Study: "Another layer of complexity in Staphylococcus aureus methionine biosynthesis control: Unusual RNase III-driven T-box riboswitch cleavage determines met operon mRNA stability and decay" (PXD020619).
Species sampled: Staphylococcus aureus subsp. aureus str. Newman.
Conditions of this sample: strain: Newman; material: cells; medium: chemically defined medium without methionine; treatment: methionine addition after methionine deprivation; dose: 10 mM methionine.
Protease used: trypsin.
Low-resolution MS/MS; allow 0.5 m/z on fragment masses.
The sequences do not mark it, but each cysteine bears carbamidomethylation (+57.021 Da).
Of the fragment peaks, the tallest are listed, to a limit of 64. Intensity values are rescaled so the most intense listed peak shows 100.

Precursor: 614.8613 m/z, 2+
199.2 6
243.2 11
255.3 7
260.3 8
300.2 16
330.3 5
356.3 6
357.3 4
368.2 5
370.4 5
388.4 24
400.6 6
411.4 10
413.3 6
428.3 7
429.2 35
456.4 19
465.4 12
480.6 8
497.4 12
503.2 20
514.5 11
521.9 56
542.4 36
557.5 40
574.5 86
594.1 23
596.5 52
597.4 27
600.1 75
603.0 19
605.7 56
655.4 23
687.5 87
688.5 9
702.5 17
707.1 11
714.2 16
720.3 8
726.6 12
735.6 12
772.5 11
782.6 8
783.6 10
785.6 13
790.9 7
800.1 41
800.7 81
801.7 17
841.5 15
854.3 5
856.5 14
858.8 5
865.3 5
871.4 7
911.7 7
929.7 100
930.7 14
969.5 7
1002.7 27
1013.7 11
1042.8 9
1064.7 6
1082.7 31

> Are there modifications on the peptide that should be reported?
No, there is none to report.

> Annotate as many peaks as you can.
260.3 y2 +IK
388.4 y3 +K
574.5 y5 +AD
687.5 y6 +I
800.7 y7 +L
929.7 y8 +E
465.4 y8 2+
1042.8 y9 +I
521.9 y9 2+
557.5 y10 2+ +A
300.2 b3 +DAI
429.2 b4 +E
542.4 b5 +L
655.4 b6 +I
726.6 b7 +A
841.5 b8 +D
969.5 b9 +K
1082.7 b10 +I
243.2 y2-NH3
370.4 y3-H2O
782.6 y7-H2O
783.6 y7-NH3
911.7 y8-H2O
456.4 y8-H2O 2+
411.4 b4-H2O
1064.7 b10-H2O
605.7 parent-H2O 2+
688.5 y6 13C
801.7 y7 13C
930.7 y8 13C

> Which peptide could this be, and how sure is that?
DAIELIADKIK (99%)

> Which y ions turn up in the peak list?
y2, y3, y5, y6, y7, y8, y9 and y10.

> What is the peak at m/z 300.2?
m/z 300.2 is due to b3, that is, the first 3 residues (DAI), charge 1+.

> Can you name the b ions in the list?
b3, b4, b5, b6, b7, b8, b9 and b10.